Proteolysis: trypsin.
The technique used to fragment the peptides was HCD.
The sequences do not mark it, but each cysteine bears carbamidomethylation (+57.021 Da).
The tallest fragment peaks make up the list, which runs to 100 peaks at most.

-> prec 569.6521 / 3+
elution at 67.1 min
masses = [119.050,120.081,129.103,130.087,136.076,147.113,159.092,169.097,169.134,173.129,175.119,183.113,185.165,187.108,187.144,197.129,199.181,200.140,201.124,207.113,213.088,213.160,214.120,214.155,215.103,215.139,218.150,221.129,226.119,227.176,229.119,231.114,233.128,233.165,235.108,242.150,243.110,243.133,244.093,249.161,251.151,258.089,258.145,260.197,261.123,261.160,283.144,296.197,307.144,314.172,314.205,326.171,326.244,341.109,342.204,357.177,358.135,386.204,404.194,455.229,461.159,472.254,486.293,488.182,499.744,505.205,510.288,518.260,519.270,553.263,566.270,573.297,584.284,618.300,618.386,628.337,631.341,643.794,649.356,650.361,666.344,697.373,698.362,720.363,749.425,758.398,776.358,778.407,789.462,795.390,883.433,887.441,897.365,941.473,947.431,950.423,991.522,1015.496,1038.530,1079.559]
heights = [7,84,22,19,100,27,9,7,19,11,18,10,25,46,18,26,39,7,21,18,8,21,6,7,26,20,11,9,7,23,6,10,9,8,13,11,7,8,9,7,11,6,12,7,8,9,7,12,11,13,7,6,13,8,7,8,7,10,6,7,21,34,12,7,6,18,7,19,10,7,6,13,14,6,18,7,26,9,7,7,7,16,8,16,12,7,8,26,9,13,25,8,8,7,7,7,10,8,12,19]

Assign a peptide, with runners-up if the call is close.
LIVIETPYFLDQQK
Posterior probability: 0.99

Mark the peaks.
F immonium at 120.081 | y1-H2O at 129.103 | y1-NH3 at 130.087 | Y immonium at 136.076 | y1 at 147.113 | a2 at 199.181 | b2 at 227.176 | y2-NH3 at 258.145 | b3 at 326.244 | internal-VIE at 342.204 | internal-LDQ at 357.177 | y3-NH3 at 386.204 | y4 at 518.260 | y5 at 631.341 | y6 at 778.407 | y7 at 941.473 | y8 at 1038.530
Probable co-eluting peptide: QDNFIVNQMSSIIAK (3+, m/z 569.96): y2 at 218.150 | b2 at 244.093 | b3 at 358.135 | b4 at 505.205 | y6 at 618.386 | y7 at 749.425 | y9 at 991.522